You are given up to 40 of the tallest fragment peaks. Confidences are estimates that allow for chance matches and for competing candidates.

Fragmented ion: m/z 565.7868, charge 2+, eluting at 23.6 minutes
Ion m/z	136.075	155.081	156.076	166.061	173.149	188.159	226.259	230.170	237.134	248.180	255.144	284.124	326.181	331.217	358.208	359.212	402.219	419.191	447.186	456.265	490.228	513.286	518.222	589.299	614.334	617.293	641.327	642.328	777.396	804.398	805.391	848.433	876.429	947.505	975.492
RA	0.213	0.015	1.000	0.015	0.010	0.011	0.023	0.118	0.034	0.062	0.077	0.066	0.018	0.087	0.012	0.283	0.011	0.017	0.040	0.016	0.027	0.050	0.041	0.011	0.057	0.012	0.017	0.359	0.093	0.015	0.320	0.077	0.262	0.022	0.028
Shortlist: {"[+229.1629]-EPGEYAVH": "very high"}
PTMs: a TMT 6/10/11-plex tag on the N-terminus | Mass error: -1.4 ppm | Explained intensity: 93% | Observed mass: 1129.559 Da | Cleavage: one end was not made by the enzyme | Order not fixed by the main ion series: none
What each peak is:
y1: 156.076
b4: 642.328
b5: 805.391
b1: 359.212
b6: 876.429
immonium Y: 136.075
cleaved tag: 230.170
a5: 777.396
a1: 331.217
a6: 848.433
y2: 255.144
int. PGE: 284.124
a4: 614.334
b3: 513.286
int. PGEYA: 518.222
int. PGEY: 447.186
y2-H2O: 237.134
b7: 975.492
a7: 947.505
y3: 326.181
b2: 456.265
int. PG: 155.081
int. PGEYAV: 617.293

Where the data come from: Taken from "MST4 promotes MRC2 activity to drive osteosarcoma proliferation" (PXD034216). In terms of species, the sample is from Homo sapiens. Experimental condition: strain: SaOS-2; material: osteosarcoma cells; tmt mix: MST4 overexpression and empty vector control, three replicates each. The enzyme used for digestion was trypsin. Acquisition: HCD on Orbitrap Fusion.